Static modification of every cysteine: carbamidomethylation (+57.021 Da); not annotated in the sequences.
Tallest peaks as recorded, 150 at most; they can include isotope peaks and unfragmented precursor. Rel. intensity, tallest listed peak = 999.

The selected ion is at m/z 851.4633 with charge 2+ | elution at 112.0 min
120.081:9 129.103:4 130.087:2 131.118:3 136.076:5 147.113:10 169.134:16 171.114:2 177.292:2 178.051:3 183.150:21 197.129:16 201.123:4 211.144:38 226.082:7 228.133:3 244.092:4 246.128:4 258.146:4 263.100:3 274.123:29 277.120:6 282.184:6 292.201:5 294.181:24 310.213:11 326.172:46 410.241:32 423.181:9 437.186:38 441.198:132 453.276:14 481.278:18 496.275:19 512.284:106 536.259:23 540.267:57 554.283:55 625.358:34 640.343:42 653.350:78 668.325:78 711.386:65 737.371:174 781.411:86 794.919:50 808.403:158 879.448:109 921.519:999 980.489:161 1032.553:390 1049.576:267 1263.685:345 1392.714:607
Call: LPVEDVQPLAQAFFK
How sure: 0.99
PTMs: none
Formula: C81H124N18O22
Calculated monoisotopic mass: 1700.9138 Da
Error: -1.0 ppm
Matched intensity: 82%
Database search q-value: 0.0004
Organism: Homo sapiens
Order not fixed by the main ion series: P8-L9, A12-F13
Assigned peaks:
mz,ion
147.113,y1
294.181,y2
512.284,y4
640.343,y5
711.386,y6
921.519,y8
1049.576,y9
1263.685,y11
1392.714,y12
794.919,y14++
211.144,b2
310.213,b3
554.283,b5
653.350,b6
781.411,b7
129.103,y1-H2O
130.087,y1-NH3
1032.553,y9-NH3
292.201,b3-H2O
183.150,a2
625.358,a6
169.134,int PV-CO
197.129,int PV
228.133,int VQ
282.184,int PLA
326.172,int PVE
410.241,int QPLA
441.198,int PVED
481.278,int PLAQA
540.267,int PVEDV
668.325,int PVEDVQ
120.081,Imm-F

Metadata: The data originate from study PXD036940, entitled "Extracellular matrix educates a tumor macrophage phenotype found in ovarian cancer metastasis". This sample is of Homo sapiens origin. Experimental condition: clinical group: ovarian cancer metastasis; extract: ECM enrichment, urea solubilization, trypsin digest. The protein sample was treated with trypsin for digestion. Source instrument: Q Exactive.